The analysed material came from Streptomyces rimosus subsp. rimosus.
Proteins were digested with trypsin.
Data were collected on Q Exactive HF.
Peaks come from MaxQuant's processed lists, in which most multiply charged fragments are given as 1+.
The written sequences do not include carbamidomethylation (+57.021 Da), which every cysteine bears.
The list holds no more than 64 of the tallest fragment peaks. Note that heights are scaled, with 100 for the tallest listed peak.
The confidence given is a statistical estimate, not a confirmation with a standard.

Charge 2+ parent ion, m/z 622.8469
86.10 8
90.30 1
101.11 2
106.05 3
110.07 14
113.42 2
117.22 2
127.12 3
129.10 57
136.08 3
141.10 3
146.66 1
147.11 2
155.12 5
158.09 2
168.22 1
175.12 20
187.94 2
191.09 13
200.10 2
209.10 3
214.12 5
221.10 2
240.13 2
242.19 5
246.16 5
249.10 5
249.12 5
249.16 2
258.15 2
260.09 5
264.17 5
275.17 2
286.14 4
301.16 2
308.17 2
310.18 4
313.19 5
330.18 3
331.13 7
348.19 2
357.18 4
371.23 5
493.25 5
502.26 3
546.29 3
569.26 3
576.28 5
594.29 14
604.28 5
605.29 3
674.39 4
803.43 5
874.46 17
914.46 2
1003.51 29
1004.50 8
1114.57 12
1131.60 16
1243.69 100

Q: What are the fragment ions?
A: 86.10 immonium L/I; 101.11 immonium K; 158.09 y1-NH3; 175.12 y1; 242.19 b2; 371.23 b3; 493.25 y8-H2O(2+); 502.26 y8(2+); 546.29 y4; 674.39 y5; 803.43 y6; 874.46 y7; 1003.51 y8; 1114.57 y9-NH3; 1131.60 y9

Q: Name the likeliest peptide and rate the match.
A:
- LKEAEKEIER: 99%

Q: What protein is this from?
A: Alanine--tRNA ligase (alaS2, A0ABY3ZA84), residues 748 to 757.

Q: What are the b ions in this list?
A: b2 and b3.

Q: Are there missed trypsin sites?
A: 2, on the C-terminal side of K2 and K6.